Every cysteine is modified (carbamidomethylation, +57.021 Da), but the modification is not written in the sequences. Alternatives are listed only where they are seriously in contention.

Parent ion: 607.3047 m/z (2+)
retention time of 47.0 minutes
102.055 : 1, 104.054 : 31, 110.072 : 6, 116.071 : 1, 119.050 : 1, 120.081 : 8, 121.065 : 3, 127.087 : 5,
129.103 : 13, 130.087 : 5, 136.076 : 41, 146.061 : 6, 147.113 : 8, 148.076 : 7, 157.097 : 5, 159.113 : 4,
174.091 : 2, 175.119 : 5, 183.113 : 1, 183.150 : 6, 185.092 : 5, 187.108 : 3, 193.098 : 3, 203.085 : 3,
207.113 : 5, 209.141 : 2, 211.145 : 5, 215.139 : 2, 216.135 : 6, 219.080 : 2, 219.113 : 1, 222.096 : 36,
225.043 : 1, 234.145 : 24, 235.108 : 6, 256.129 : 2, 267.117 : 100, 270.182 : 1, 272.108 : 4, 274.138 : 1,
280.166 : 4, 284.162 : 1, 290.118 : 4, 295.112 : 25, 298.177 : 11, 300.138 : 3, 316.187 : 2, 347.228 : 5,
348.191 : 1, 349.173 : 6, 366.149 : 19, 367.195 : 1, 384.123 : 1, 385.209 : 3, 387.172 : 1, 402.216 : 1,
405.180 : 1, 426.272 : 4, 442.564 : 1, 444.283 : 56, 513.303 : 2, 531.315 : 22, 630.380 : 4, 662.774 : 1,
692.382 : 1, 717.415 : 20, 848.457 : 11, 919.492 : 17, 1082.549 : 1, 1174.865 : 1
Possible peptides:
- MYAMSVSPLSK - firm
Formula: C53H88N12O16S2
Calculated monoisotopic mass: 1212.5883 Da
Cleavages seen: 10 of 10
Neutral mass: 1212.595 Da
Residues the ladder does not order: none
Explained peaks:
104.054  imm M
129.103  y1-H2O
130.087  y1-NH3
136.076  imm Y
147.113  y1
157.097  internal SP-CO
159.113  internal SV-CO
183.150  internal PL-CO
185.092  internal SP
187.108  internal SV
203.085  internal AM
207.113  internal YA-CO
211.145  internal PL
216.135  y2-H2O
219.080  internal MS
234.145  y2
235.108  internal YA
267.117  a2
272.108  internal AMS-H2O
280.166  internal SPL-H2O
284.162  internal VSP
290.118  internal AMS
295.112  b2
298.177  internal SPL
347.228  y3
366.149  b3
385.209  internal SPLS
405.180  internal MSVS
426.272  y4-H2O
444.283  y4
513.303  y5-H2O
531.315  y5
630.380  y6
717.415  y7
848.457  y8
919.492  y9
1082.549  y10

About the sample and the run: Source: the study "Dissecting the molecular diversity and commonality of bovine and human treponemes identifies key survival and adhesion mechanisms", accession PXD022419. Experimental condition: material: cell pellet. Digestion: trypsin. Acquired on Q Exactive.